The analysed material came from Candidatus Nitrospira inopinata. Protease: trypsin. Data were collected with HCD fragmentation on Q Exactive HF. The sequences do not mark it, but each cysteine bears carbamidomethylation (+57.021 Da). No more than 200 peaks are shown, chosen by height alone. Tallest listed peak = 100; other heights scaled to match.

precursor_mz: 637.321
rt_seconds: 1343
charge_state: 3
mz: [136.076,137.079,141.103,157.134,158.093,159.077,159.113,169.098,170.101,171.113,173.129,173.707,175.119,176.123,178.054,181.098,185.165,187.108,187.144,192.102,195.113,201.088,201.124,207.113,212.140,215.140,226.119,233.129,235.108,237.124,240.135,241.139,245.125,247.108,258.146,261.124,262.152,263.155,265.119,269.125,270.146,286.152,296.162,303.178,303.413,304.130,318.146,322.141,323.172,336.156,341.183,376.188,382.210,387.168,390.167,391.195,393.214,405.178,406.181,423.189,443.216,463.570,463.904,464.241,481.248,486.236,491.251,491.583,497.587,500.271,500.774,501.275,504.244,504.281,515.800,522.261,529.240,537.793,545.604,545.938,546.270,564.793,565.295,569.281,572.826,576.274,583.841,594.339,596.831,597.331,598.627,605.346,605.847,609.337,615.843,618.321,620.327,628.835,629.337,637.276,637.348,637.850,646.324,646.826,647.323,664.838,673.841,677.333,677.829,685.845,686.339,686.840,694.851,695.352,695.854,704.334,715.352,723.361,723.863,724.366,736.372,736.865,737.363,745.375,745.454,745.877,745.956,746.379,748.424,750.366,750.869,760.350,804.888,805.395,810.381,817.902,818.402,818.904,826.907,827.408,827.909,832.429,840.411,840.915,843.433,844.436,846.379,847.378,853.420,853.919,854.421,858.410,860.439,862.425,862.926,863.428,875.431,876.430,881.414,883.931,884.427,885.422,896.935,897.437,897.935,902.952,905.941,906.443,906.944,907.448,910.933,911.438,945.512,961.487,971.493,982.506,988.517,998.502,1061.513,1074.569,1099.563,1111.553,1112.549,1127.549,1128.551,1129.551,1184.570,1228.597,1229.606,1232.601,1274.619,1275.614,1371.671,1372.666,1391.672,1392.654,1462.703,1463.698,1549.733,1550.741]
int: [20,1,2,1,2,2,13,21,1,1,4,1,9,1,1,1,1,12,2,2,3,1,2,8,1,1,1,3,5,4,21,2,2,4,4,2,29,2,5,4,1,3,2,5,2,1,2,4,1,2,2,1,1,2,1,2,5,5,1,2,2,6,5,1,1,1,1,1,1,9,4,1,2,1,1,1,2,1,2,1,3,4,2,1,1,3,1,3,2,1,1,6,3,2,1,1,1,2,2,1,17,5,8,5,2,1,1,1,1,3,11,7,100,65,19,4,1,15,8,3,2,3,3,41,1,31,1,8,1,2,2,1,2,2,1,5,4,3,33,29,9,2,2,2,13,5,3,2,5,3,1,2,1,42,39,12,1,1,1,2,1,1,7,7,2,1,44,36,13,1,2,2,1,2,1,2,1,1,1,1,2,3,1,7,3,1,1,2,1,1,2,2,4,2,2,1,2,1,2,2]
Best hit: VSAYTPYERPQNIESR
Confidence: 99%
Elemental formula: C83H128N24O28 | Theoretical neutral mass: 1908.9330 Da | Protein match: Putative Efflux transporter, membrane fusion protein (NITINOP_0488, A0A0S4KQK5) | Protein positions: 81-96 | Species: Candidatus Nitrospira
Ion assignments:
- 136.08: imm Y
- 137.08: imm Y iso1
- 158.09: y1-17
- 159.08: SA internal
- 159.11: a2
- 169.10: b2-18
- 170.10: b2-18 iso1
- 175.12: y1
- 176.12: y1 iso1
- 187.11: b2
- 207.11: AY-28 internal
- 226.12: PQ internal
- 233.13: PY-28 internal
- 235.11: AY internal
- 237.12: YT-28 internal
- 240.14: b3-18
- 241.14: b3-18 iso1
- 245.13: y2-17
- 247.11: YT-18 internal
- 258.15: b3
- 261.12: PY internal
- 262.15: y2
- 263.16: y2 iso1
- 265.12: YT internal
- 286.15: ER internal
- 304.13: SAY-18 internal
- 318.15: AYT-18 internal
- 322.14: SAY internal
- 336.16: AYT internal
- 390.17: PYE internal
- 391.20: y3
- 423.19: SAYT internal
- 500.27: y8(2+)
- 500.77: y8(2+) iso1
- 501.28: y8(2+) iso2
- 504.24: b5-18
- 504.28: y4
- 522.26: b5
- 546.27: PYER internal
- 564.79: y9(2+)
- 565.30: y9(2+) iso1
- 618.32: y5
- 646.32: y10(2+)
- 646.83: y10(2+) iso1
- 647.32: y10(2+) iso2
- 685.85: y11-18(2+)
- 686.34: y11-17(2+)
- 686.84: y11-17(2+) iso1
- 694.85: y11(2+)
- 695.35: y11(2+) iso1
- 695.85: y11(2+) iso2
- 736.37: y12-18(2+)
- 736.87: y12-17(2+)
- 737.36: y12-17(2+) iso1
- 745.38: y12(2+)
- 745.88: y12(2+) iso1
- 746.38: y12(2+) iso2
- 817.90: y13-18(2+)
- 818.40: y13-18(2+) iso1
- 818.90: y13-18(2+) iso2
- 826.91: y13(2+)
- 827.41: y13(2+) iso1
- 827.91: y13(2+) iso2
- 843.43: y7
- 844.44: y7 iso1
- 853.42: y14-18(2+)
- 853.92: y14-18(2+) iso1
- 854.42: y14-18(2+) iso2
- 862.43: y14(2+)
- 862.93: y14(2+) iso1
- 863.43: y14(2+) iso2
- 896.94: y15-18(2+)
- 897.44: y15-18(2+) iso1
- 897.94: y15-18(2+) iso2
- 905.94: y15(2+)
- 906.44: y15(2+) iso1
- 906.94: y15(2+) iso2
- 907.45: y15(2+) iso3
- 982.51: y8-17
- 1111.55: y9-17
- 1112.55: y9-17 iso1
- 1274.62: b11-18
- 1275.61: b11-18 iso1
- 1371.67: y11-17
- 1372.67: y11-17 iso1